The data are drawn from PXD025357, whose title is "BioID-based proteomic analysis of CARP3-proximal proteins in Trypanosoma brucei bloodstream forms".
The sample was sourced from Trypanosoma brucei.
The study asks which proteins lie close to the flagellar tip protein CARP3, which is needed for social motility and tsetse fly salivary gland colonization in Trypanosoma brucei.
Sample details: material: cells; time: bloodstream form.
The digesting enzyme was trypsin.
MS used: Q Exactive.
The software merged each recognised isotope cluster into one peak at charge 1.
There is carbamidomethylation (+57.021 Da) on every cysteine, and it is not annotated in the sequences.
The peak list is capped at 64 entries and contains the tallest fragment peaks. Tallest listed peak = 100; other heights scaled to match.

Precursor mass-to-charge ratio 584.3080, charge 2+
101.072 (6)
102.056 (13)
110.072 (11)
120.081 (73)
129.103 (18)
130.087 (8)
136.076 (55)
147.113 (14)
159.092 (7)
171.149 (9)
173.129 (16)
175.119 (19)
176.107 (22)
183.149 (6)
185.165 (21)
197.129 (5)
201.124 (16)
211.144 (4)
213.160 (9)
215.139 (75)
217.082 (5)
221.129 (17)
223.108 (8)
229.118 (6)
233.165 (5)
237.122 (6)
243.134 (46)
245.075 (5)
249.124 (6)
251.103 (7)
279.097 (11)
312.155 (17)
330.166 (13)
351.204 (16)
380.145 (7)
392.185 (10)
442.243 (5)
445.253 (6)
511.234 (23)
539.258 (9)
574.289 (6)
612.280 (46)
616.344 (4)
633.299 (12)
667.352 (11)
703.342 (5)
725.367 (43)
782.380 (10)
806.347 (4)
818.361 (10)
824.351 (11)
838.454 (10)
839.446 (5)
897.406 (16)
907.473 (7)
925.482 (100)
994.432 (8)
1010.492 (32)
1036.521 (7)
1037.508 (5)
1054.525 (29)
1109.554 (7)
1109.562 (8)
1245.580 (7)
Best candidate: IESLLTCGFK - 99%
Mods: only the fixed ones
Precursor error: +0.8 ppm
Share of listed intensity explained: 58%
Cleavages seen: 8 of 9
Protein's organism: Trypanosoma brucei
Precursor neutral mass: 1166.601 Da
Identified fragments: 102.056 imm E; 120.081 imm F; 129.103 y1-H2O; 130.087 y1-NH3; 147.113 y1; 173.129 int(SL-CO); 201.124 int(SL); 215.139 a2; 217.082 int(ES); 243.134 b2; 312.155 b3-H2O; 330.166 b3; 351.204 y3; 511.234 y4; 612.280 y5; 725.367 y6; 838.454 y7; 907.473 y8-H2O; 925.482 y8; 1036.521 y9-H2O; 1037.508 y9-NH3; 1054.525 y9